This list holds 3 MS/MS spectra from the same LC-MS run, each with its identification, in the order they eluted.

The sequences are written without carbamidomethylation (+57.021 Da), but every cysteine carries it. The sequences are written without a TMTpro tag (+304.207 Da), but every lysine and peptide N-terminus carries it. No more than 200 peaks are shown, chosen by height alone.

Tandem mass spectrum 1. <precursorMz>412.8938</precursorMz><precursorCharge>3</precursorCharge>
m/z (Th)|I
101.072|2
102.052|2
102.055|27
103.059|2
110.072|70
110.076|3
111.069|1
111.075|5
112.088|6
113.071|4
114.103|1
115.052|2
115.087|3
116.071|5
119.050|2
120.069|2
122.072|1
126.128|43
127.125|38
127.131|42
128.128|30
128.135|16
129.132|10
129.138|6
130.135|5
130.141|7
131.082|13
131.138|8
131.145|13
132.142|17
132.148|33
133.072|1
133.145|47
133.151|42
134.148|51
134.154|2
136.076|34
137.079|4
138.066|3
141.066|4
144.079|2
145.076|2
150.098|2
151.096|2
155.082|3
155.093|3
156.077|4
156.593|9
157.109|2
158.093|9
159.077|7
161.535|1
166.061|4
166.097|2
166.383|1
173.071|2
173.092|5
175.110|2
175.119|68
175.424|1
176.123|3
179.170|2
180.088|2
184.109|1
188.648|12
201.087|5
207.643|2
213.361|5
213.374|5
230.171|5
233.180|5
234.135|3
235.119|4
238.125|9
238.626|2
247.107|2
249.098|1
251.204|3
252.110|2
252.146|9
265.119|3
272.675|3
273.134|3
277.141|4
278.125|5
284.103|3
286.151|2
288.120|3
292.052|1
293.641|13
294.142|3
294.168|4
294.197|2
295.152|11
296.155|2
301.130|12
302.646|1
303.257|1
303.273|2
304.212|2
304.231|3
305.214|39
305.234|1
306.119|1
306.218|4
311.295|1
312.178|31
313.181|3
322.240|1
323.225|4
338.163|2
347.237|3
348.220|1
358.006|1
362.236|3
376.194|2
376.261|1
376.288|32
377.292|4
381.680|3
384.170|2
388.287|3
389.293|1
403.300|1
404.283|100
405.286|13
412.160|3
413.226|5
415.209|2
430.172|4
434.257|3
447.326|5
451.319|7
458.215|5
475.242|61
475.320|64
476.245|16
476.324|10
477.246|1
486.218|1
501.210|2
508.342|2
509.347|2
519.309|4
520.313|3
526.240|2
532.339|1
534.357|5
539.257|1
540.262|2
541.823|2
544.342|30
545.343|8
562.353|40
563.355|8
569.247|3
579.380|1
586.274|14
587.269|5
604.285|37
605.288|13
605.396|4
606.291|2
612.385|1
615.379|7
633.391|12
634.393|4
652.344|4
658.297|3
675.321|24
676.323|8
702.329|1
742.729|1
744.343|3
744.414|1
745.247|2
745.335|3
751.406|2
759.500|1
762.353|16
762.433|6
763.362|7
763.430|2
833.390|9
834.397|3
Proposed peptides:
#1 VASAEYHR	99%
Monoisotopic mass: 1235.6583 Da; Backbone bonds with an ion: 7 of 7; Source protein: Mortality factor 4-like protein 2 (MORF4L2, Q15014); Precursor neutral mass: 1235.660 Da; Residues the ladder does not order: none
What each peak is: 404.283 (b1), 110.072 (imm H), 175.119 (y1), 475.320 (b2), 475.242 (y3), 134.148 (reporter ion), 133.145 (reporter ion), 126.128 (reporter ion), 127.131 (reporter ion), 133.151 (reporter ion), 562.353 (b3), 305.214 (intact tag), 127.125 (reporter ion), 604.285 (y4), 136.076 (imm Y), 132.148 (reporter ion), 376.288 (a1), 312.178 (y2), 128.128 (reporter ion), 544.342 (b3-18), 102.055 (imm E), 675.321 (y5), 132.142 (reporter ion), 128.135 (reporter ion), 476.245 (y3 iso1), 762.353 (y6), 586.274 (y4-18), 293.641 (y4-18^2), 605.288 (y4 iso1), 405.286 (b1 iso1), 131.145 (reporter ion), 131.082 (int(AS-28)), 633.391 (b4), 301.130 (int(YH)), 295.152 (y2-17), 129.132 (reporter ion), 476.324 (b2 iso1), 156.593 (y2^2), 238.125 (y3^2), 833.390 (y7), 158.093 (y1-17), 676.323 (y5 iso1), 563.355 (b3 iso1), 545.343 (b3-18 iso1), 131.138 (reporter ion), 615.379 (b4-18), 159.077 (int(AS)), 130.141 (reporter ion), 763.362 (y6 iso1), 762.433 (b5), 112.088 (imm R-17), 129.138 (reporter ion), 458.215 (y3-17), 173.092 (int(AE-28)), 130.135 (reporter ion), 534.357 (a3), 447.326 (a2), 201.087 (int(AE)), 111.075 (imm H iso1), 137.079 (imm Y iso1), 377.292 (a1 iso1), 605.396 (a4), 306.218 (intact tag iso1), 141.066 (int(AS-18)), 634.393 (b4 iso1), 430.172 (int(EYH)), 294.168 (y2-18), 744.343 (y6-18), 273.134 (int(YH-28)), 313.181 (y2 iso1), 745.335 (y6-17), 294.142 (y4-18^2 iso1), 176.123 (y1 iso1), 834.397 (y7 iso1), 658.297 (y5-17), 412.160 (int(EYH-18)), 381.680 (y6^2), 288.120 (int(SAE)), 134.154 (reporter ion), 763.430 (b5 iso1), 157.109 (y1-18), 296.155 (y2-17 iso1), 606.291 (y4 iso2), 338.163 (y5^2), 238.626 (y3^2 iso1), 103.059 (imm E iso1), 501.210 (int(AEYH)), 302.646 (y4^2), 477.246 (y3 iso2)

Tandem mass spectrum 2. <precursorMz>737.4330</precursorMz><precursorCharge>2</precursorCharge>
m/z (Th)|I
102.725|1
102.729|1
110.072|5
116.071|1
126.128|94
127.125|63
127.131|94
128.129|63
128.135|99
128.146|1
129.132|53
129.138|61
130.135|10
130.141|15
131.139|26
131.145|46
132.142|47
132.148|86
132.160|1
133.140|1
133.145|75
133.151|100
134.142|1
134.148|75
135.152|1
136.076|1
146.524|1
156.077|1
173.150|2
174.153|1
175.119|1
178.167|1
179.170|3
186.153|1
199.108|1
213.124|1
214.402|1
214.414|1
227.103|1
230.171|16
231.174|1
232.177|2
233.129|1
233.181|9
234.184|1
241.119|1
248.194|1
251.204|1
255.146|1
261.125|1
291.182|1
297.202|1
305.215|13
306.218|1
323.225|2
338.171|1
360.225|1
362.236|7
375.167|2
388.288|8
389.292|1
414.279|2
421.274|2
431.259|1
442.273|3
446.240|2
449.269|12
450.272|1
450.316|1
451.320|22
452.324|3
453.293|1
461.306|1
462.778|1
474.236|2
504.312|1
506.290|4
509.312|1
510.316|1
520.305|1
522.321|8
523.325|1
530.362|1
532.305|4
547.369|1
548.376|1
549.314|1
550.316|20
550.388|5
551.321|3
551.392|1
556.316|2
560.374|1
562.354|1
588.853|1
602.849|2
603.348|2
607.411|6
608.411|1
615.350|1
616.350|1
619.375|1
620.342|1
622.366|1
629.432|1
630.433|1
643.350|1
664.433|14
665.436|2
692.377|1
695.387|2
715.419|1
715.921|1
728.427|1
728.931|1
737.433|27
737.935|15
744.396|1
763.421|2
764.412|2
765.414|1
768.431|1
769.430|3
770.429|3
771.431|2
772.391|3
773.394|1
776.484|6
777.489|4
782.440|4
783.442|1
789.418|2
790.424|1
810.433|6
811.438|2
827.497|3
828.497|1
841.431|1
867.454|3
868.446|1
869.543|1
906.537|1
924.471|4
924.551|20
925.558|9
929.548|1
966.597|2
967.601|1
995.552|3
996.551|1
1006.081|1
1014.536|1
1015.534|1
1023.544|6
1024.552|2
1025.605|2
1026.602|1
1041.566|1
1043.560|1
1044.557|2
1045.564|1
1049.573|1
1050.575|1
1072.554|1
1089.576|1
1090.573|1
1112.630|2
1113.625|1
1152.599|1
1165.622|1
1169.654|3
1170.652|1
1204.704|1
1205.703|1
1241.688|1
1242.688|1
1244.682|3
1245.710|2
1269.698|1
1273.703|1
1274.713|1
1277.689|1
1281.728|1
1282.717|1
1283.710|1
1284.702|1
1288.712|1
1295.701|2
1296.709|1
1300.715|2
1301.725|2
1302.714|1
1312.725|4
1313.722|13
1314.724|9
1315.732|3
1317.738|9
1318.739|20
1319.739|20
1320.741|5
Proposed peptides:
#1 GSTPYGGVK	99%
Monoisotopic mass: 1472.8484 Da; Backbone bonds with an ion: 8 of 8; Source protein: Acetyl-CoA acetyltransferase, mitochondrial (ACAT1, P24752); Precursor neutral mass: 1472.851 Da; Residues the ladder does not order: none
What each peak is: 133.151 (reporter ion), 128.135 (reporter ion), 127.131 (reporter ion), 126.128 (reporter ion), 132.148 (reporter ion), 134.148 (reporter ion), 133.145 (reporter ion), 127.125 (reporter ion), 128.129 (reporter ion), 129.138 (reporter ion), 129.132 (reporter ion), 132.142 (reporter ion), 131.145 (reporter ion), 737.433 (precursor^2), 131.139 (reporter ion), 451.320 (y1), 924.551 (y6), 550.316 (b3), 130.141 (reporter ion), 737.935 (precursor^2 iso1), 664.433 (y4), 305.215 (intact tag), 449.269 (b2), 130.135 (reporter ion), 925.558 (y6 iso1), 522.321 (a3), 362.236 (b1), 607.411 (y3), 810.433 (b5), 1023.544 (b8), 550.388 (y2), 532.305 (b3-18), 924.471 (b7), 782.440 (a5), 867.454 (b6), 452.324 (y1 iso1), 995.552 (a8), 551.321 (b3 iso1), 827.497 (y5), 1025.605 (y7), 421.274 (a2), 1024.552 (b8 iso1), 665.436 (y4 iso1), 375.167 (int(PYGG)), 1112.630 (y8), 811.438 (b5 iso1), 474.236 (int(PYGGV)), 551.392 (y2 iso1), 306.218 (intact tag iso1), 728.427 (precursor-18^2), 450.272 (b2 iso1), 431.259 (b2-18), 523.325 (a3 iso1), 133.140 (reporter ion), 828.497 (y5 iso1), 1113.625 (y8 iso1), 783.442 (a5 iso1), 996.551 (a8 iso1), 134.142 (reporter ion), 136.076 (imm Y), 1026.602 (y7 iso1), 728.931 (precursor-18^2 iso1), 608.411 (y3 iso1), 135.152 (reporter ion), 462.778 (y6^2)

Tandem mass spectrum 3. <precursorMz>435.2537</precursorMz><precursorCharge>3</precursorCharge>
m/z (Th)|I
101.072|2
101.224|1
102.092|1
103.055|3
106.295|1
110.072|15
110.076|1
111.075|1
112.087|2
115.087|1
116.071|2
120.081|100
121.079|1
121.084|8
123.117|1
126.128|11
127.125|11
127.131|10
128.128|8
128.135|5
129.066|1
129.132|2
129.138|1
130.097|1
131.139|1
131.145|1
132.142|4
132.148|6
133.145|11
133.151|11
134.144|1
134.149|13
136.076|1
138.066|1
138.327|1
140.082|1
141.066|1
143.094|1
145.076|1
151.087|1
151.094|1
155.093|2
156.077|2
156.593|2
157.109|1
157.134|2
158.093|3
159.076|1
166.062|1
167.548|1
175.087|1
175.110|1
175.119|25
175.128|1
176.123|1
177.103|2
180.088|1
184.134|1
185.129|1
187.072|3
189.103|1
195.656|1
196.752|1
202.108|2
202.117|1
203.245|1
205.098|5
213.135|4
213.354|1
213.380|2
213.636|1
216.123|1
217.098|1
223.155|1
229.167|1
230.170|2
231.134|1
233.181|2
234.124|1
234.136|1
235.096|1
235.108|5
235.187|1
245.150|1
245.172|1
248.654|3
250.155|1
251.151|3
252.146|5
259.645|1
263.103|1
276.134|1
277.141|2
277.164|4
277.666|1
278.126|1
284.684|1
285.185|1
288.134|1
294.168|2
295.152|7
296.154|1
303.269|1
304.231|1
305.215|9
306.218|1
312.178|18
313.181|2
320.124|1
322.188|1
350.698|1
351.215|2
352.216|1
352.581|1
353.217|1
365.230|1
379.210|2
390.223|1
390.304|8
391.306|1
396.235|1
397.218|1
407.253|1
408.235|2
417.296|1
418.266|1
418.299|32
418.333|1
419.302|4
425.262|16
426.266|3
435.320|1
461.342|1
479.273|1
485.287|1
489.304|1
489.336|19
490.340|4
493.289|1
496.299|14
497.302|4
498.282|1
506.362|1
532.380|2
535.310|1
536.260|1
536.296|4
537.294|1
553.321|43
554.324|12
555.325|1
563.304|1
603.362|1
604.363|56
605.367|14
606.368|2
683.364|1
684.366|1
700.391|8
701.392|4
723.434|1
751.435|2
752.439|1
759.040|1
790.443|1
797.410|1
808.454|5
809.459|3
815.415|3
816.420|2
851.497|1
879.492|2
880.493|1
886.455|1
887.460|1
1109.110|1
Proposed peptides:
#1 LADFGALHR	99%
Monoisotopic mass: 1302.7369 Da; Backbone bonds with an ion: 8 of 8; Source protein: Threonine--tRNA ligase, mitochondrial (TARS2, Q9BW92); Precursor neutral mass: 1302.739 Da; Residues the ladder does not order: none
What each peak is: 120.081 (imm F), 604.363 (b3), 553.321 (y5), 418.299 (b1), 175.119 (y1), 489.336 (b2), 312.178 (y2), 425.262 (y3), 110.072 (imm H), 605.367 (b3 iso1), 496.299 (y4), 134.149 (reporter ion), 554.324 (y5 iso1), 133.145 (reporter ion), 127.125 (reporter ion), 133.151 (reporter ion), 126.128 (reporter ion), 127.131 (reporter ion), 305.215 (intact tag), 121.084 (imm F iso1), 128.128 (reporter ion), 700.391 (y6), 390.304 (a1), 295.152 (y2-17), 132.148 (reporter ion), 128.135 (reporter ion), 808.454 (b5), 235.108 (int(DF-28)), 205.098 (int(FG)), 419.302 (b1 iso1), 213.135 (y3^2), 132.142 (reporter ion), 277.164 (y5^2), 497.302 (y4 iso1), 536.296 (y5-17), 701.392 (y6 iso1), 490.340 (b2 iso1), 251.151 (int(LH)), 426.266 (y3 iso1), 158.093 (y1-17), 187.072 (int(AD)), 815.415 (y7), 809.459 (b5 iso1), 248.654 (y4^2), 156.593 (y2^2), 101.072 (int(GA-28)), 379.210 (int(GALH)), 408.235 (y3-17), 129.132 (reporter ion), 879.492 (b6), 751.435 (b4), 313.181 (y2 iso1), 294.168 (y2-18), 157.134 (int(AL-28)), 112.087 (imm R-17), 816.420 (y7 iso1), 177.103 (int(FG-28)), 606.368 (b3 iso2), 555.325 (y5 iso2), 276.134 (int(FGA)), 176.123 (y1 iso1), 350.698 (y6^2), 223.155 (int(LH-28)), 886.455 (y8), 129.066 (int(GA)), 391.306 (a1 iso1), 157.109 (y1-18), 322.188 (int(ALH)), 887.460 (y8 iso1), 213.636 (y3^2 iso1), 263.103 (int(DF)), 479.273 (y4-17), 131.145 (reporter ion), 461.342 (a2), 234.136 (y6^3), 880.493 (b6 iso1), 277.666 (y5^2 iso1), 296.154 (y8^3), 790.443 (b5-18), 851.497 (a6), 723.434 (a4), 320.124 (int(DFG)), 306.218 (intact tag iso1), 129.138 (reporter ion), 683.364 (y6-17), 111.075 (imm H iso1), 407.253 (y3-18), 752.439 (b4 iso1), 185.129 (int(AL)), 131.139 (reporter ion), 797.410 (y7-18), 684.366 (y6-17 iso1), 159.076 (int(AD-28)), 134.144 (reporter ion)

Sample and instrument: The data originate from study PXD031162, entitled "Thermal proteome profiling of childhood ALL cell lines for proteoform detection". Material from Homo sapiens was analysed. Cells heated 3 min at 8 temperatures (41–63 °C), freeze-thaw lysis, soluble fraction digested with Lys-C/trypsin, TMTpro 16-plex labeled (two cell lines per set), HiRIEF fractionation (pI 3-10), nanoLC C18 on Q Exactive HF, DDA top5 HCD. Recorded for this sample: material: cells; health: childhood B cell precursor acute lymphoblastic leukemia; extract: soluble protein after heat treatment; fraction: 55. The enzyme used for digestion was trypsin. Acquisition: HCD on Q Exactive HF.